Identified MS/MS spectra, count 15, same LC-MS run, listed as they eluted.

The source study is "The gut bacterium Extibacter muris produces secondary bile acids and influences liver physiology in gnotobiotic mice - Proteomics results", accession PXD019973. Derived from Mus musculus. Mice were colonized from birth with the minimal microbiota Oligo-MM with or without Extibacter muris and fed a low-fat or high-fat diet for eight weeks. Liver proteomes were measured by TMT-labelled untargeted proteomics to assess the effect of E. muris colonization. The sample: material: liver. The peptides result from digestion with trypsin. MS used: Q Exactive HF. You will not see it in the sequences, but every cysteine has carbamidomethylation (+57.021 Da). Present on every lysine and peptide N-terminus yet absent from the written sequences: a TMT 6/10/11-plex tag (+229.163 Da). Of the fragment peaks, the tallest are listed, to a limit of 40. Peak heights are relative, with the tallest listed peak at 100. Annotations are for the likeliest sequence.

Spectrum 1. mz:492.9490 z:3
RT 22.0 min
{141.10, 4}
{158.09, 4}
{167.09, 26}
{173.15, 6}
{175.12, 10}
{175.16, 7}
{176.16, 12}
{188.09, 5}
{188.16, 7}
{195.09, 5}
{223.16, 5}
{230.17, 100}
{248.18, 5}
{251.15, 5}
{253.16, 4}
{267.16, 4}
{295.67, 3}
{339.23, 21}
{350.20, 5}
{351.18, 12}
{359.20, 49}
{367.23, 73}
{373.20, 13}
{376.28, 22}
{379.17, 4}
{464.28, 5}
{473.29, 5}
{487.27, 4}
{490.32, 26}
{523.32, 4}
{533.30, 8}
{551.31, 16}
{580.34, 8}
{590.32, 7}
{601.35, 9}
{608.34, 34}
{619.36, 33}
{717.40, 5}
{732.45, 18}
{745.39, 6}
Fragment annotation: [(376.28, "y1"), (490.32, "y2"), (619.36, "y3"), (732.45, "y4"), (367.23, "b1"), (464.28, "b2"), (551.31, "b3"), (608.34, "b4"), (745.39, "b5"), (373.20, "b5++"), (473.29, "y2-NH3"), (601.35, "y3-H2O"), (533.30, "b3-H2O"), (267.16, "b3-H2O++"), (590.32, "b4-H2O"), (295.67, "b4-H2O++"), (339.23, "a1"), (523.32, "a3"), (580.34, "a4"), (717.40, "a5"), (487.27, "precursor-NH3+++"), (167.09, "int. GH-CO"), (195.09, "int. GH"), (223.16, "int. HL-CO"), (251.15, "int. HL"), (379.17, "int. PSGH"), (230.17, "cleaved tag")]
Proposed peptide: HPSGHLENK (confidence 0.99)
Monoisotopic mass: 1475.8251 Da
Error: +0.1 ppm
Neutral mass: 1475.825 Da

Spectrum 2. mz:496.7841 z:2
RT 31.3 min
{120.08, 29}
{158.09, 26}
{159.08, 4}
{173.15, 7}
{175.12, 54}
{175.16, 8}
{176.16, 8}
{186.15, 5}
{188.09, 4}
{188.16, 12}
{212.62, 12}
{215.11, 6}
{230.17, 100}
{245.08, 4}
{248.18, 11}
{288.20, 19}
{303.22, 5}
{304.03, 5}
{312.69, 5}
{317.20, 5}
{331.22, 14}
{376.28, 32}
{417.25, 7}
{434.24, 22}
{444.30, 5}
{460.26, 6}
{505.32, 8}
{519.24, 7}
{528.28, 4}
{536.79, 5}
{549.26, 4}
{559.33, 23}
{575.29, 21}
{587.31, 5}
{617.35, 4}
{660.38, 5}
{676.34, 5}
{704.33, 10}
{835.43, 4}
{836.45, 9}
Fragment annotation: [(175.12, "y1"), (434.24, "y4"), (549.26, "y5"), (331.22, "b1"), (444.30, "b2"), (559.33, "b3"), (660.38, "b4"), (158.09, "y1-NH3"), (215.11, "y2-NH3"), (303.22, "a1"), (230.17, "cleaved tag")]
Proposed peptide: TLDTTGR (confidence 0.99)
Monoisotopic mass: 991.5501 Da
Error: +3.6 ppm
Neutral mass: 991.554 Da

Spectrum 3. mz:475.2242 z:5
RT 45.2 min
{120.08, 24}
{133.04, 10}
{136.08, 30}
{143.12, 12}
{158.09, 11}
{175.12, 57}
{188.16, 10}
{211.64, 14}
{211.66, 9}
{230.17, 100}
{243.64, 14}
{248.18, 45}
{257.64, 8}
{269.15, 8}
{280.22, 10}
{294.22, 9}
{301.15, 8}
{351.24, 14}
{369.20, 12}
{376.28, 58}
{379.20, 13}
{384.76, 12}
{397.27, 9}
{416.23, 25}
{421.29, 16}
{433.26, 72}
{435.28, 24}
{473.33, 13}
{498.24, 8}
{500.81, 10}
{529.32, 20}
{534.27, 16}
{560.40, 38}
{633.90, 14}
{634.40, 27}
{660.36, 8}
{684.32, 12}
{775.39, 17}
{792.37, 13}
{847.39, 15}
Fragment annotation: [(175.12, "y1"), (369.20, "y3"), (498.24, "y4"), (684.32, "y5"), (847.39, "y6"), (257.64, "b2++"), (301.15, "b3++"), (379.20, "b5++"), (158.09, "y1-NH3"), (133.04, "immonium C(cam)"), (136.08, "immonium Y"), (230.17, "cleaved tag")]
Proposed peptide: M(ox)HSVGICGSDVHYWEHGR (confidence 0.90)
Monoisotopic mass: 2371.0789 Da
Error: +2.4 ppm
Neutral mass: 2371.085 Da

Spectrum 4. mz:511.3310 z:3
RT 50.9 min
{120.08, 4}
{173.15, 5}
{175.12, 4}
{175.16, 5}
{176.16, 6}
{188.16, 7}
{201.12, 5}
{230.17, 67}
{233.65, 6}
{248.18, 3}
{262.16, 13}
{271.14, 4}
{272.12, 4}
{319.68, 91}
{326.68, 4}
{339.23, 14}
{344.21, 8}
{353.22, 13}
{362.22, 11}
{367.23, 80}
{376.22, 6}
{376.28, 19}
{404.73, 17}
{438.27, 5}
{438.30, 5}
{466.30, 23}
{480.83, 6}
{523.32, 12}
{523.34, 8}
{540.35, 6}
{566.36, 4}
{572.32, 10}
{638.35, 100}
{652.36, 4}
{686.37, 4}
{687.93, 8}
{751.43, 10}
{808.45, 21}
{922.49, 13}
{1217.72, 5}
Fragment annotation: [(376.28, "y1"), (480.83, "y4++"), (344.21, "b1"), (572.32, "b3"), (686.37, "b4"), (230.17, "cleaved tag")]
Proposed peptide: NDLNLKK (confidence 0.90)
Monoisotopic mass: 1530.9702 Da
Error: +0.6 ppm
Neutral mass: 1530.971 Da

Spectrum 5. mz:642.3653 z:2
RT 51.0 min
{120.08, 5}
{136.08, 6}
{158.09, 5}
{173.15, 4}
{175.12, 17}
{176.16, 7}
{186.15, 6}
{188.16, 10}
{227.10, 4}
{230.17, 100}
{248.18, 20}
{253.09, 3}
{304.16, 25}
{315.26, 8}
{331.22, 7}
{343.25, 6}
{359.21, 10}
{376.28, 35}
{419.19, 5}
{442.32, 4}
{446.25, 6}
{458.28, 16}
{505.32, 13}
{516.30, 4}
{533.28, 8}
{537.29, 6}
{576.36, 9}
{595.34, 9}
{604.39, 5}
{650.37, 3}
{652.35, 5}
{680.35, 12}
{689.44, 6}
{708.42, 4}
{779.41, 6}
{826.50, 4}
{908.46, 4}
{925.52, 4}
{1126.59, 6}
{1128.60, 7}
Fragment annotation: [(376.28, "y1"), (505.32, "y2"), (604.39, "y3"), (925.52, "y6"), (359.21, "b1"), (446.25, "b2"), (533.28, "b3"), (680.35, "b4"), (779.41, "b5"), (908.46, "b6"), (331.22, "a1"), (652.35, "a4"), (120.08, "immonium F"), (230.17, "cleaved tag")]
Proposed peptide: ESSFVEK (confidence 0.99)
Monoisotopic mass: 1282.7175 Da
Error: -1.1 ppm
Neutral mass: 1282.716 Da

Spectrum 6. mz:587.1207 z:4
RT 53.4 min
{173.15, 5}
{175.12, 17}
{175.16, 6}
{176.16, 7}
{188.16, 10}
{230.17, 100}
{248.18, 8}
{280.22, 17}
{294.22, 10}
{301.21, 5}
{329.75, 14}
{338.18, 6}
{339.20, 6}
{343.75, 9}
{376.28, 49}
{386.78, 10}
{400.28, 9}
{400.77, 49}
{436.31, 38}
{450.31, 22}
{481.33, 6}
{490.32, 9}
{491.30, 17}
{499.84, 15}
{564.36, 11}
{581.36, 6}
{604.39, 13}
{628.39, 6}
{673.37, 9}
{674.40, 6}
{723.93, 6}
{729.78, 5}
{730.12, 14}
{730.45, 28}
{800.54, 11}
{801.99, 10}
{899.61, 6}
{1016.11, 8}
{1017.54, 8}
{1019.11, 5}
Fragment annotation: [(376.28, "y1"), (491.30, "y2"), (604.39, "y3"), (481.33, "y4++"), (674.40, "y7++"), (723.93, "y8++"), (294.22, "b1++"), (343.75, "b2++"), (800.54, "b3"), (400.77, "b3++"), (899.61, "b4"), (450.31, "b4++"), (499.84, "b5++"), (564.36, "b6++"), (628.39, "b7++"), (581.36, "b9+++"), (230.17, "cleaved tag")]
Proposed peptide: KVNVVEQEKIDK (confidence 0.99)
Monoisotopic mass: 2344.4501 Da
Error: +1.5 ppm
Neutral mass: 2344.454 Da

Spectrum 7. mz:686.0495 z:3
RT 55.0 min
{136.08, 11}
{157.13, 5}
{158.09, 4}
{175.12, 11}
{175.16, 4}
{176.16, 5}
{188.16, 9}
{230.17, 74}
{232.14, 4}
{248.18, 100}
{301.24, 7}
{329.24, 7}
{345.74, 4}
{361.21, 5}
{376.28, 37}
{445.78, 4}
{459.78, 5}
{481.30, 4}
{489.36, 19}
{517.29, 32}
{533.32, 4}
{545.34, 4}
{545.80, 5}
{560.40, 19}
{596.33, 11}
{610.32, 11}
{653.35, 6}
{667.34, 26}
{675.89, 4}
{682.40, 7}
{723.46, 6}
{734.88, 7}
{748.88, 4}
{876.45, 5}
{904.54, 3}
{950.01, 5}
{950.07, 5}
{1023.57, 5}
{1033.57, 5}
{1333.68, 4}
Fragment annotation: [(376.28, "y1"), (489.36, "y2"), (560.40, "y3"), (723.46, "y4"), (1023.57, "y7"), (361.21, "b1"), (459.78, "b4++"), (1033.57, "b5"), (517.29, "b5++"), (545.80, "b6++"), (610.32, "b7++"), (1333.68, "b8"), (667.34, "b8++"), (748.88, "b9++"), (136.08, "immonium Y"), (230.17, "cleaved tag")]
Proposed peptide: MKAEDGENYAIK (confidence 0.99)
Monoisotopic mass: 2055.1279 Da
Error: -0.6 ppm
Neutral mass: 2055.127 Da

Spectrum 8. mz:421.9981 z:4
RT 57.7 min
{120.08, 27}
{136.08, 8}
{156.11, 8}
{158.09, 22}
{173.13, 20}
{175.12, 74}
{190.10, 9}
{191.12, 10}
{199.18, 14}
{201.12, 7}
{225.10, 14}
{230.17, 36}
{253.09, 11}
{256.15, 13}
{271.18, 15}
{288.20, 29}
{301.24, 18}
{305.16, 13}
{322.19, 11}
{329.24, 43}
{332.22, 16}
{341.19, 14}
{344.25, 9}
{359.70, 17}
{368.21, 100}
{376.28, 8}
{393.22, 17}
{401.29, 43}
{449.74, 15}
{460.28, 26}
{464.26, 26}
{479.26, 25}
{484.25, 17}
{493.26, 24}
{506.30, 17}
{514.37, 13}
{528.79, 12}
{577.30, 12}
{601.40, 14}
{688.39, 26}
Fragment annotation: [(175.12, "y1"), (288.20, "y2"), (401.29, "y3"), (514.37, "y4"), (601.40, "y5"), (368.21, "b4++"), (449.74, "b5++"), (493.26, "b6++"), (158.09, "y1-NH3"), (271.18, "y2-NH3"), (506.30, "b2-NH3"), (359.70, "b4-NH3++"), (484.25, "b6-H2O++"), (577.30, "b8-H2O++"), (173.13, "int. SL-CO"), (201.12, "int. SL"), (136.08, "immonium Y"), (230.17, "cleaved tag")]
Proposed peptide: RHPDYSVSLLLR (confidence 0.99)
Monoisotopic mass: 1683.9623 Da
Error: +0.6 ppm
Neutral mass: 1683.963 Da

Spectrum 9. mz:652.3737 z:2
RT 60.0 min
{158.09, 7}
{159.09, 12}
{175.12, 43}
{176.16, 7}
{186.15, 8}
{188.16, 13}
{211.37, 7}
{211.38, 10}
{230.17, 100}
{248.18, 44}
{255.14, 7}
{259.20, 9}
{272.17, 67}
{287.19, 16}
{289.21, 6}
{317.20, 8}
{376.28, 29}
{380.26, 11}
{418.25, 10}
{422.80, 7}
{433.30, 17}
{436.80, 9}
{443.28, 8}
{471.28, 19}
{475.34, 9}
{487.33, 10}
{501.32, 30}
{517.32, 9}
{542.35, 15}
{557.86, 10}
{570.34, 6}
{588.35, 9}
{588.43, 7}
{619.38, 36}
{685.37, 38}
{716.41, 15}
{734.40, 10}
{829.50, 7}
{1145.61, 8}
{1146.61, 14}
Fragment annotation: [(376.28, "y1"), (433.30, "y2"), (619.38, "y3"), (734.40, "y4"), (287.19, "b1"), (471.28, "b3"), (570.34, "b4"), (685.37, "b5"), (259.20, "a1"), (443.28, "a3"), (542.35, "a4"), (159.09, "immonium W"), (230.17, "cleaved tag")]
Proposed peptide: GPSVDWGK (confidence 0.99)
Monoisotopic mass: 1302.7338 Da
Error: -0.7 ppm
Neutral mass: 1302.733 Da
Likely also present: STVAQLVK (2+), giving b2 418.25, y2 475.34, b3 517.32, b4 588.35, y3 588.43, b5 716.41, b6 829.50

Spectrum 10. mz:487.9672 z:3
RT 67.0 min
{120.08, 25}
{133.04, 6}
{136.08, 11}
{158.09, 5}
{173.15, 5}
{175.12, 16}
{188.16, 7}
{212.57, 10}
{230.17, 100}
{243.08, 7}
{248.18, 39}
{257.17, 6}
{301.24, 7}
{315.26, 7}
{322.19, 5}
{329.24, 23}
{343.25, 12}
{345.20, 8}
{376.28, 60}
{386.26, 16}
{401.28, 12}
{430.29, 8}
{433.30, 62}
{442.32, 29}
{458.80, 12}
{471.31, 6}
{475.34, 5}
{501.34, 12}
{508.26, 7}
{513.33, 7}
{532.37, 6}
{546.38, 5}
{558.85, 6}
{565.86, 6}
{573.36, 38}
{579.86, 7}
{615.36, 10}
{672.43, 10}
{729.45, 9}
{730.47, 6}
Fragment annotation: [(376.28, "y1"), (433.30, "y2"), (532.37, "y3"), (329.24, "b1"), (442.32, "b2"), (573.36, "b3"), (672.43, "b4"), (729.45, "b5"), (301.24, "a1"), (230.17, "cleaved tag")]
Proposed peptide: VIMVGSGGVGK (confidence 0.99)
Monoisotopic mass: 1460.8791 Da
Error: +0.5 ppm
Neutral mass: 1460.880 Da

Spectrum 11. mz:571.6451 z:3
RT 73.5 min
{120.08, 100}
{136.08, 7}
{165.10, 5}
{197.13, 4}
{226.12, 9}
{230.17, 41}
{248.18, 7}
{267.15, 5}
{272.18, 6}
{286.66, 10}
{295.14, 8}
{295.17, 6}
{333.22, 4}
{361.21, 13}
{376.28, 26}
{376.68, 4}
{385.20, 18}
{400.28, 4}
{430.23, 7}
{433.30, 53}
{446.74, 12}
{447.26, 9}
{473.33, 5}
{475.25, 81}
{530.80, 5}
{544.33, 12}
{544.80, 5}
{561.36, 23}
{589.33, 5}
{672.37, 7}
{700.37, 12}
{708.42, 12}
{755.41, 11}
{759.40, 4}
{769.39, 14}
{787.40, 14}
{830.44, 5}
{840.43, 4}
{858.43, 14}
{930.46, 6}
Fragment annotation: [(376.28, "y1"), (433.30, "y2"), (561.36, "y3"), (708.42, "y4"), (361.21, "b1"), (475.25, "b2"), (700.37, "b4"), (787.40, "b5"), (858.43, "b6"), (544.33, "y3-NH3"), (769.39, "b5-H2O"), (840.43, "b6-H2O"), (333.22, "a1"), (447.26, "a2"), (672.37, "a4"), (759.40, "a5"), (830.44, "a6"), (226.12, "int. PQ"), (120.08, "immonium F"), (230.17, "cleaved tag")]
Proposed peptide: MNPQSAFFQGK (confidence 0.99)
Monoisotopic mass: 1711.9122 Da
Error: +0.8 ppm
Neutral mass: 1711.913 Da

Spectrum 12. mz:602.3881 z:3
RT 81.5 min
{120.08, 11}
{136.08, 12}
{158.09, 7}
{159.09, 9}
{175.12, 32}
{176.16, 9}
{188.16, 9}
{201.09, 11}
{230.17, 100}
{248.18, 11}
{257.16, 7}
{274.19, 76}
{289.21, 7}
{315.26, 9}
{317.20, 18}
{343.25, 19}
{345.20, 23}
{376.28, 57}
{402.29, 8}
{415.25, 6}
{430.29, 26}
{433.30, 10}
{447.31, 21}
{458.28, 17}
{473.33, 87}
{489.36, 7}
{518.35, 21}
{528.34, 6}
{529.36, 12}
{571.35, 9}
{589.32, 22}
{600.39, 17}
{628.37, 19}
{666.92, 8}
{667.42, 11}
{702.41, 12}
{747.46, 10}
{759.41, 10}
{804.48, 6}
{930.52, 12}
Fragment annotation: [(376.28, "y1"), (473.33, "y2"), (317.20, "b1"), (430.29, "b2"), (529.36, "b3"), (600.39, "b4"), (747.46, "b5"), (666.92, "b8++"), (289.21, "a1"), (402.29, "a2"), (120.08, "immonium F"), (230.17, "cleaved tag"), (667.42, "b8++ M+1")]
Proposed peptide: SIVAFLKDPK (confidence 0.99)
Monoisotopic mass: 1804.1431 Da
Error: -0.3 ppm
Neutral mass: 1804.142 Da
Likely also present: LPMGMTAENLAAK (3+), giving y2 447.31, y3 518.35, b3 571.35, b4 628.37, b5 759.41

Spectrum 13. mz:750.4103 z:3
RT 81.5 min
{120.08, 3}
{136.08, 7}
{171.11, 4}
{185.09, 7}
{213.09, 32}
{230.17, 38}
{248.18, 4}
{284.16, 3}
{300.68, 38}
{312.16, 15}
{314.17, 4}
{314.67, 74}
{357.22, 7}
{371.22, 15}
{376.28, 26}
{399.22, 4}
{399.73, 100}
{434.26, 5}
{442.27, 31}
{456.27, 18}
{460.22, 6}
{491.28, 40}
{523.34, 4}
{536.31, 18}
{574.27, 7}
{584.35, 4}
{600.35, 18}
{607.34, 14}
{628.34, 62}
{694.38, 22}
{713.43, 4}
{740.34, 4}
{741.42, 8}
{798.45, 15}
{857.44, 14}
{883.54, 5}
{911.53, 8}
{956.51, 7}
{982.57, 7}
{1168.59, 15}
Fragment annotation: [(376.28, "y1"), (536.31, "y2"), (607.34, "y3"), (694.38, "y4"), (857.44, "y5"), (956.51, "y6"), (1168.59, "y8"), (434.26, "b2"), (491.28, "b3"), (628.34, "b4"), (314.67, "b4++"), (741.42, "b5"), (371.22, "b5++"), (798.45, "b6"), (399.73, "b6++"), (911.53, "b7"), (456.27, "b7++"), (982.57, "b8"), (600.35, "a4"), (713.43, "a5"), (883.54, "a7"), (171.11, "int. IG"), (185.09, "int. PD-CO"), (213.09, "int. PD"), (312.16, "int. VPD"), (120.08, "immonium F"), (136.08, "immonium Y"), (230.17, "cleaved tag")]
Proposed peptide: GFGHIGIAVPDVYSACK (confidence 0.99)
Monoisotopic mass: 2248.2080 Da
Error: +0.5 ppm
Neutral mass: 2248.209 Da

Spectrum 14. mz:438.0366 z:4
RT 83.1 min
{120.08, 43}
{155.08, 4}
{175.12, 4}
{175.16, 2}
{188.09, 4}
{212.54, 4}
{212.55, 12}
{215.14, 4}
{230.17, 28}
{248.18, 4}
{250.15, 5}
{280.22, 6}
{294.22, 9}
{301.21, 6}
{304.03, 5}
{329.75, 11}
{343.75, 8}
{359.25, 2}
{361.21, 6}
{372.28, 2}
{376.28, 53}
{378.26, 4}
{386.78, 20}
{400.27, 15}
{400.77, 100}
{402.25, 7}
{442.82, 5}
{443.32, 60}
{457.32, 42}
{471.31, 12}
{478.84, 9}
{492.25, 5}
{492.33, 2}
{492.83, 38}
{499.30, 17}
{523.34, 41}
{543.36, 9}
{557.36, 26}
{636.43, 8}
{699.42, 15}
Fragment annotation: [(376.28, "y1"), (523.34, "y2"), (636.43, "y3"), (294.22, "b1++"), (343.75, "b2++"), (400.77, "b3++"), (457.32, "b4++"), (492.83, "b5++"), (557.36, "b6++"), (359.25, "y1-NH3"), (120.08, "immonium F"), (230.17, "cleaved tag")]
Proposed peptide: KVNLAELFK (confidence 0.99)
Monoisotopic mass: 1748.1169 Da
Error: +0.2 ppm
Neutral mass: 1748.117 Da

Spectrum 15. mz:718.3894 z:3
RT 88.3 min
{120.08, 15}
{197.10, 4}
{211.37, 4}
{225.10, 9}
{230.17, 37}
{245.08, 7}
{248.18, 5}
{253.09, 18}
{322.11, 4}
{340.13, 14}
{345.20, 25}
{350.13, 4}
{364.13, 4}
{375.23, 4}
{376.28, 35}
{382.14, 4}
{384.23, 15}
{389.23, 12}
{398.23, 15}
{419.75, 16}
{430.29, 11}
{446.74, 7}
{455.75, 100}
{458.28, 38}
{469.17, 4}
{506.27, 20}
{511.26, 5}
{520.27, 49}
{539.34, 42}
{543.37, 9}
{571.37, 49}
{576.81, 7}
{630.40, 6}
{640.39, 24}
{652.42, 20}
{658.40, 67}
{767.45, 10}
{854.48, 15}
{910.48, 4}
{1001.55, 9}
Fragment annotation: [(376.28, "y1"), (539.34, "y2"), (652.42, "y3"), (767.45, "y4"), (854.48, "y5"), (1001.55, "y6"), (345.20, "b1"), (458.28, "b2"), (571.37, "b3"), (658.40, "b4"), (398.23, "b5++"), (910.48, "b6"), (455.75, "b6++"), (520.27, "b7++"), (576.81, "b8++"), (640.39, "b4-H2O"), (389.23, "b5-H2O++"), (446.74, "b6-H2O++"), (511.26, "b7-H2O++"), (430.29, "a2"), (543.37, "a3"), (630.40, "a4"), (197.10, "int. SH-CO"), (225.10, "int. SH"), (245.08, "int. DE"), (253.09, "int. HD"), (322.11, "int. SHD-H2O"), (340.13, "int. SHD"), (350.13, "int. FSD"), (364.13, "int. HDE-H2O"), (382.14, "int. HDE"), (469.17, "int. SHDE"), (120.08, "immonium F"), (230.17, "cleaved tag")]
Proposed peptide: DLISHDELFSDIYK (confidence 0.99)
Monoisotopic mass: 2152.1458 Da
Error: +0.3 ppm
Neutral mass: 2152.146 Da